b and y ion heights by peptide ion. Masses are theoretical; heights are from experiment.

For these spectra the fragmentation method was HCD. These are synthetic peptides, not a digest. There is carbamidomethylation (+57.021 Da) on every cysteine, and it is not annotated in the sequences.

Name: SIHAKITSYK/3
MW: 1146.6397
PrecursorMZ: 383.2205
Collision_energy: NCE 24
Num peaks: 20
147.113 5 y1
201.123 6 b2
249.632 2 y4 2+
269.161 2 b5 2+
306.174 3 y5 2+
310.176 4 y2
325.703 4 b6 2+
338.182 7 b3
376.227 1 b7 2+
397.208 7 y3
405.740 9 y7 2+
409.219 5 b4
474.269 100 y8 2+
498.256 20 y4
501.274 1 b9 2+
530.811 4 y9 2+
537.314 6 b5
611.340 6 y5
739.435 5 y6
810.472 4 y7

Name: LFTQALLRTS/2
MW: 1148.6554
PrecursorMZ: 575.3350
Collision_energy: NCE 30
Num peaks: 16
207.098 6 y2
261.160 42 b2
362.207 11 b3
363.199 24 y3
394.735 4 y7 2+
445.259 14 y8 2+
476.283 31 y4
518.793 3 y9 2+
561.303 7 b5
589.367 43 y5
660.404 87 y6
674.387 2 b6
788.462 38 y7
889.510 100 y8
943.572 5 b8
1036.579 12 y9

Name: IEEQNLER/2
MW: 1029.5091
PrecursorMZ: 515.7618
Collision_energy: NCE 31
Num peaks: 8
175.119 11 y1
243.134 32 b2
304.162 9 y2
417.246 6 y3
531.289 21 y4
659.347 27 y5
788.390 100 y6
917.432 68 y7

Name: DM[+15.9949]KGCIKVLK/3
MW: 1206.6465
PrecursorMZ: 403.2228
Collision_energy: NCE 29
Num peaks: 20
147.113 58 y1
260.197 23 y2
263.070 11 b2
300.726 3 y5 2+
304.612 3 b5 2+
359.265 21 y3
380.741 3 y6 2+
409.252 67 y7 2+
425.202 6 b7 2+
473.299 100 y8 2+
474.736 15 b8 2+
487.360 20 y4
531.278 12 b9 2+
546.817 13 y9 2+
600.444 9 y5
608.217 9 b5
721.301 9 b6
760.475 3 y6
817.496 12 y7
849.396 2 b7

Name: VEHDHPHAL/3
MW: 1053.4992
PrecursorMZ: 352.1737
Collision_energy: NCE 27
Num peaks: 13
132.102 43 y1
203.139 37 y2
219.129 14 y4 2+
229.118 21 b2
340.198 44 y3
413.701 100 y7 2+
426.691 43 b7 2+
437.251 89 y4
478.223 69 y8 2+
481.204 16 b4
574.310 14 y5
618.263 26 b5
689.337 43 y6

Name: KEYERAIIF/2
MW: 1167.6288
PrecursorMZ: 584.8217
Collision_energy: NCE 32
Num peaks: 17
166.086 30 y1
258.145 8 b2
279.170 23 y2
353.680 2 b5 2+
389.198 13 b6 2+
421.208 2 b3
445.740 76 b7 2+
502.282 50 b8 2+
550.251 2 b4
619.393 10 y5
706.352 5 b5
748.435 16 y6
777.389 11 b6
890.473 60 b7
911.499 100 y7
1003.557 18 b8
1040.541 95 y8

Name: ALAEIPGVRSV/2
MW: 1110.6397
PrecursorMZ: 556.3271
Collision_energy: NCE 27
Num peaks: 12
185.128 13 b2
256.166 9 b3
307.685 5 y6 2+
361.219 2 y3
364.227 2 y7 2+
385.208 29 b4
498.292 5 b5
517.309 3 y5
614.362 100 y6
727.446 12 y7
856.489 9 y8
927.526 17 y9

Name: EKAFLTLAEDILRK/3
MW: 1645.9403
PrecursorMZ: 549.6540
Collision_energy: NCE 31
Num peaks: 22
147.113 47 y1
258.145 8 b2
265.195 10 y4 2+
303.214 12 y2
322.708 8 y5 2+
329.182 14 b3
387.229 21 y6 2+
416.298 24 y3
422.748 34 y7 2+
479.290 17 y8 2+
529.382 27 y4
529.814 44 y9 2+
586.356 33 y10 2+
644.409 45 y5
659.890 28 y11 2+
690.382 16 b6
695.409 100 y12 2+
773.452 59 y6
803.466 13 b7
844.489 74 y7
957.573 16 y8
1058.620 19 y9

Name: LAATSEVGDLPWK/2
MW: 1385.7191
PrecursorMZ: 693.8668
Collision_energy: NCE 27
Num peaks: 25
147.113 9 y1
185.128 100 b2
256.166 42 b3
333.192 10 y2
357.213 22 b4
430.245 86 y3
444.245 4 b5
515.764 4 y9 2+
543.329 37 y4
566.288 5 y10 2+
573.288 10 b6
601.806 7 y11 2+
637.325 3 y12 2+
658.356 10 y5
672.356 7 b7
715.377 83 y6
729.378 1 b8
814.446 58 y7
844.405 8 b9
943.488 35 y8
957.489 5 b10
1030.520 76 y9
1131.568 48 y10
1202.605 48 y11
1273.642 11 y12

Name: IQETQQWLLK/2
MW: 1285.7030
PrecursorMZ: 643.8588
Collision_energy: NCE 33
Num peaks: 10
147.113 53 y1
242.150 50 b2
260.197 35 y2
371.193 17 b3
373.281 22 y3
559.360 35 y4
687.419 23 y5
815.477 20 y6
916.525 48 y7
1045.568 100 y8